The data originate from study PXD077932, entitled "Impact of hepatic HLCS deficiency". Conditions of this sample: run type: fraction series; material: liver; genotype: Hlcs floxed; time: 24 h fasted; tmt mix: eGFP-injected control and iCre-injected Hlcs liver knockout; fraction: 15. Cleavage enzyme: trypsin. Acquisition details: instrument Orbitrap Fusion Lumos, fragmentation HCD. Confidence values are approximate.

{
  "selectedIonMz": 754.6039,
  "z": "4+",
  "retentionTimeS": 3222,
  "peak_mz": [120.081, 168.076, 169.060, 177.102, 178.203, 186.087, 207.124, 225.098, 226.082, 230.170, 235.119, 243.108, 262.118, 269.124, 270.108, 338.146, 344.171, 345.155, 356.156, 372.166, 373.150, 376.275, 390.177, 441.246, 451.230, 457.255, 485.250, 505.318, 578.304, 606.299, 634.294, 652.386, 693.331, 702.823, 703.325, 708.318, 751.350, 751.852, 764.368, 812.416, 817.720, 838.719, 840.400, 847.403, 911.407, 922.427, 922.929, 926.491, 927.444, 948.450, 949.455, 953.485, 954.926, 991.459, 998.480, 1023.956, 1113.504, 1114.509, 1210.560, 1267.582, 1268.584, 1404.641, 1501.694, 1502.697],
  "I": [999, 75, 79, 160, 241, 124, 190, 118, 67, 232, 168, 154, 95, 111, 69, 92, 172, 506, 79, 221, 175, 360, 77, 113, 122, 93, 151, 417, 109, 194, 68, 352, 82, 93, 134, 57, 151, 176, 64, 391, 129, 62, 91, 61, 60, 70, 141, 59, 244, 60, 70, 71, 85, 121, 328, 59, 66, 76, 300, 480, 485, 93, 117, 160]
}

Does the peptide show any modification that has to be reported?
Yes. To be listed: oxidation on M15, carbamidomethylation on C24 and a TMT 6/10/11-plex tag on K27.

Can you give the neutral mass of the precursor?
It is 3014.386 Da, since (m/z − 1.00728) × 4 gives that value.

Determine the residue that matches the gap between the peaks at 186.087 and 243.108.
That is a gap of 57.021, so it matches glycine (G) (residue mass 57.021).

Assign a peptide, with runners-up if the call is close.
QGGFLPGGGSLHSAM(ox)TPHGPDADC(cam)FEK(tmt)
Confidence: 85%
Close rivals: QGGFLPGGGSLH(ox)SAMTPHGPDADC(cam)FEK(tmt), 10%
The peaks do not settle the modification site.

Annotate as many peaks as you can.
120.08 [imm. F] | 168.08 [b2-H2O] | 169.06 [b2-NH3] | 186.09 [b2] | 207.12 [int. PH-CO] | 225.10 [b3-H2O] | 226.08 [b3-NH3] | 230.17 [cleaved tag] | 235.12 [int. PH] | 243.11 [b3] | 262.12 [int. GGF] | 269.12 [int. PGGG] | 270.11 [int. GPD] | 356.16 [int. PGGGS] | 372.17 [b4-H2O] | 373.15 [b4-NH3] | 376.28 [y1] | 390.18 [b4] | 485.25 [b5-H2O] | 505.32 [y2] | 634.29 [y9(2+)] | 652.39 [y3] | 702.82 [y10(2+)] | 703.33 [y10(2+) iso1] | 751.35 [y11(2+)] | 751.85 [y11(2+) iso1] | 812.42 [y4] | 840.40 [b10-H2O] | 927.44 [y5] | 953.49 [b11-H2O] | 998.48 [y6] | 1113.50 [y7] | 1114.51 [y18-NH3(2+)] | 1210.56 [y8] | 1267.58 [y9] | 1268.58 [y9 iso1] | 1404.64 [y10] | 1501.69 [y11] | 1502.70 [y11 iso1]

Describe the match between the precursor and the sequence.
The m/z calculates to 754.6036, so the error is +0.4 ppm.

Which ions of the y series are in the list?
y1, y2, y3, y4, y5, y6, y7, y8, y9, y10 and y11.

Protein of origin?
Homogentisate 1,2-dioxygenase (Hgd, O09173), residues 354 to 380.

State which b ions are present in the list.
b2, b3 and b4.